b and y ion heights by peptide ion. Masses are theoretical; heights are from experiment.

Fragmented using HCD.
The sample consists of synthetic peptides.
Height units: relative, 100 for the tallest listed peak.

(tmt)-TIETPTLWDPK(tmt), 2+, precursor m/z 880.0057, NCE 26
331.218 ... 2 = b1, 376.276 ... 2 = y1, 444.302 ... 3 = b2, 473.328 ... 100 = y2, 573.345 ... 7 = b3
588.355 ... 4 = y3, 674.392 ... 11 = b4, 774.435 ... 3 = y4, 872.493 ... 2 = b6, 985.577 ... 5 = b7
1085.619 ... 8 = y7, 1171.656 ... 4 = b8, 1186.667 ... 4 = y8, 1286.683 ... 79 = b9, 1315.710 ... 2 = y9
1428.794 ... 1 = y10

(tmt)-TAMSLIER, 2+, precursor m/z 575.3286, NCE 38
175.119 ... 100 = y1, 304.162 ... 7 = y2, 331.218 ... 15 = b1, 402.255 ... 14 = b2, 417.246 ... 4 = y3
530.330 ... 2 = y4, 533.295 ... 14 = b3, 617.362 ... 5 = y5, 620.328 ... 37 = b4, 733.412 ... 35 = b5
748.402 ... 5 = y6, 819.439 ... 9 = y7, 846.496 ... 10 = b6, 975.538 ... 8 = b7

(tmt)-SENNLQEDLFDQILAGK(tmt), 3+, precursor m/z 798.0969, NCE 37
317.202 ... 3 = b1, 376.276 ... 23 = y1, 433.297 ... 98 = y2, 446.245 ... 6 = b2, 504.334 ... 80 = y3
560.288 ... 10 = b3, 617.418 ... 100 = y4, 674.331 ... 46 = b4, 730.502 ... 16 = y5, 787.415 ... 54 = b5
858.561 ... 6 = y6, 915.473 ... 32 = b6, 973.588 ... 7 = y7, 1044.516 ... 18 = b7, 1120.656 ... 4 = y8
1159.543 ... 69 = b8, 1272.627 ... 26 = b9, 1419.695 ... 5 = b10, 1534.722 ... 7 = b11, 1662.781 ... 3 = b12

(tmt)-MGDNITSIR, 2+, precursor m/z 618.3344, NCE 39
175.119 ... 98 = y1, 288.203 ... 11 = y2, 361.211 ... 25 = b1, 375.235 ... 13 = y3, 418.232 ... 8 = b2
476.283 ... 13 = y4, 533.259 ... 85 = b3, 589.367 ... 10 = y5, 647.302 ... 100 = b4, 703.410 ... 86 = y6
760.386 ... 37 = b5, 818.437 ... 8 = y7, 861.434 ... 24 = b6, 875.458 ... 41 = y8, 948.466 ... 25 = b7

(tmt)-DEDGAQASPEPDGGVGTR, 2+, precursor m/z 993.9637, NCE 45
175.119 ... 25 = y1, 276.167 ... 3 = y2, 333.188 ... 7 = y3, 345.197 ... 46 = b1, 432.257 ... 4 = y4
474.240 ... 27 = b2, 489.278 ... 4 = y5, 546.299 ... 100 = y6, 589.267 ... 65 = b3, 646.288 ... 15 = b4
661.326 ... 3 = y7, 671.323 ... 2 = y14(2+), 717.325 ... 12 = b5, 758.379 ... 18 = y8, 845.384 ... 13 = b6
916.421 ... 5 = b7, 984.474 ... 4 = y10, 1003.453 ... 3 = b8, 1071.506 ... 2 = y11, 1142.544 ... 2 = y12
1229.548 ... 1 = b10, 1398.661 ... 6 = y15

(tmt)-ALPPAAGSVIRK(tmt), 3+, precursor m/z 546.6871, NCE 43
301.207 ... 100 = b1, 323.234 ... 1 = y3(2+), 372.768 ... 1 = y4(2+), 376.276 ... 30 = y1, 414.291 ... 96 = b2
444.795 ... 2 = y6(2+), 480.314 ... 3 = y7(2+), 511.344 ... 4 = b3, 515.832 ... 4 = y8(2+), 532.377 ... 1 = y2
564.359 ... 46 = y9(2+), 612.885 ... 74 = y10(2+), 645.461 ... 1 = y3, 669.427 ... 5 = y11(2+), 679.434 ... 11 = b5
744.529 ... 1 = y4, 750.471 ... 2 = b6, 807.493 ... 3 = b7, 831.561 ... 1 = y5, 888.583 ... 3 = y6
894.525 ... 3 = b8, 959.620 ... 3 = y7, 1030.657 ... 5 = y8, 1127.710 ... 16 = y9, 1224.763 ... 7 = y10

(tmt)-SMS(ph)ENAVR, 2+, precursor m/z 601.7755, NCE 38
175.119 ... 100 = y1, 274.187 ... 11 = y2, 317.202 ... 20 = b1, 345.224 ... 12 = y3, 448.243 ... 13 = b2
459.267 ... 32 = y4, 588.310 ... 19 = y5, 744.284 ... 1 = b4, 858.327 ... 5 = b5, 1028.432 ... 2 = b7

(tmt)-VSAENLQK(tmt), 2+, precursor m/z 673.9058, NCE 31
329.239 ... 74 = b1, 376.276 ... 30 = y1, 416.271 ... 13 = b2, 487.308 ... 13 = b3, 504.334 ... 39 = y2
616.350 ... 10 = b4, 617.418 ... 8 = y3, 730.393 ... 12 = b5, 731.461 ... 37 = y4, 843.477 ... 11 = b6
860.504 ... 12 = y5, 931.541 ... 28 = y6, 971.536 ... 9 = b7, 1018.573 ... 100 = y7

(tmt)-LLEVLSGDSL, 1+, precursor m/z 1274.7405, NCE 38
219.134 ... 1 = y2, 343.254 ... 44 = b1, 456.338 ... 30 = b2, 585.381 ... 100 = b3, 684.449 ... 32 = b4
797.533 ... 10 = b5, 884.565 ... 3 = b6, 1056.614 ... 3 = b8

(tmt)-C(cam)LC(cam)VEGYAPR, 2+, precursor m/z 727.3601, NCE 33
175.119 ... 86 = y1, 272.172 ... 45 = y2, 343.209 ... 16 = y3, 390.201 ... 98 = b1, 503.285 ... 29 = b2
506.272 ... 5 = y4, 563.294 ... 100 = y5, 663.316 ... 41 = b3, 692.336 ... 19 = y6, 762.384 ... 31 = b4
791.405 ... 14 = y7, 891.427 ... 46 = b5, 948.448 ... 45 = b6, 951.435 ... 27 = y8, 1064.519 ... 34 = y9
1111.511 ... 29 = b7, 1182.548 ... 36 = b8, 1279.601 ... 8 = b9

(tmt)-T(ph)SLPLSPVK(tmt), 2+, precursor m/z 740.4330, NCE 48
376.276 ... 100 = y1, 411.184 ... 13 = b1, 475.344 ... 16 = y2, 498.216 ... 7 = b2, 572.397 ... 68 = y3
611.300 ... 3 = b3, 659.429 ... 30 = y4, 772.513 ... 3 = y5, 869.566 ... 14 = y6